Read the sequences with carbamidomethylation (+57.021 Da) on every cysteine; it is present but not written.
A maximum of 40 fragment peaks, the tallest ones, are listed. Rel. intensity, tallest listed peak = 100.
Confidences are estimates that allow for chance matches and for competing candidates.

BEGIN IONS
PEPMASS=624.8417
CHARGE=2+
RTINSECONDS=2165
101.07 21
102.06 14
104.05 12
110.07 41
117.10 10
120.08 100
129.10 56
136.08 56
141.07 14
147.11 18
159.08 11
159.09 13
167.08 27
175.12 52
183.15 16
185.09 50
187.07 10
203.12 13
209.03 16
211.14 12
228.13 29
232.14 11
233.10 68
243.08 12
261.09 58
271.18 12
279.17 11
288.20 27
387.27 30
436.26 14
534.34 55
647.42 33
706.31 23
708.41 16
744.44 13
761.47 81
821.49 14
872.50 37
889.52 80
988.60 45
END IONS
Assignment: EMVQNLFVLR
Match probability: 99%
Other candidates: none
PTMs: none; Molecular formula: C56H93N15O15S; Mass error: -0.6 ppm; Share of listed intensity explained: 63%; Bond coverage: 8 of 9; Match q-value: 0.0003; Neutral mass: 1247.669 Da
Assignments: {"120.08": "immonium F", "761.47": "y6", "889.52": "y7", "233.10": "a2", "261.09": "b2", "534.34": "y4", "175.12": "y1", "988.60": "y8", "872.50": "y7-NH3", "647.42": "y5", "387.27": "y3", "228.13": "VQ internal", "288.20": "y2", "101.07": "immonium Q", "102.06": "a1", "744.44": "y6-NH3", "243.08": "b2-H2O", "104.05": "immonium M", "271.18": "y2-NH3"}

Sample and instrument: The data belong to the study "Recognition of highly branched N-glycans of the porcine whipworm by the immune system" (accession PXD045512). Material from Trichuris suis was analysed. Enzyme used for proteolysis: trypsin. Instrument for these spectra: Q Exactive.